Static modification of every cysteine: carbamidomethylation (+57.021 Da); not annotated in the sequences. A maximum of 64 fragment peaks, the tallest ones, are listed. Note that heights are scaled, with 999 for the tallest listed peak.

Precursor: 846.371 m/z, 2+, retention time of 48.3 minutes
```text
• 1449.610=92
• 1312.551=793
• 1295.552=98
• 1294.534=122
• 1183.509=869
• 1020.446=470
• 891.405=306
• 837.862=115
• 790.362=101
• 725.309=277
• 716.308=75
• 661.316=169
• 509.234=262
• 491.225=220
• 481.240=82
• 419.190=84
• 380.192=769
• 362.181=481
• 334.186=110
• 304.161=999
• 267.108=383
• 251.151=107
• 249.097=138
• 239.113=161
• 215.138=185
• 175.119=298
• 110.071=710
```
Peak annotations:
- 110.071: immonium H
- 175.119: y_1
- 215.138: a_2
- 239.113: internal HE-CO
- 249.097: internal HE-H2O
- 251.151: internal LH
- 267.108: internal HE
- 304.161: y_2
- 362.181: b_3-H2O
- 380.192: b_3
- 419.190: y_3
- 481.240: a_4
- 491.225: b_4-H2O
- 509.234: b_4
- 661.316: y_5
- 716.308: y_11-H2O++
- 725.309: y_11++
- 790.362: y_6
- 837.862: precursor-NH3++
- 891.405: y_7
- 1020.446: y_8
- 1183.509: y_9
- 1294.534: y_10-H2O
- 1312.551: y_10
- 1449.610: y_11
First choice: Q(deam)LHEYETELEDER (confident, 99%)
Modifications: deamidation on Q1
Elemental formula: C71H106N18O30
Share of listed intensity explained: 98%
Protein match: Myosin-11 (MYH11, P35749)
Species: Homo sapiens

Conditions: Sample organism: Homo sapiens. Proteolysis was carried out with trypsin. MS/MS fragmentation: HCD.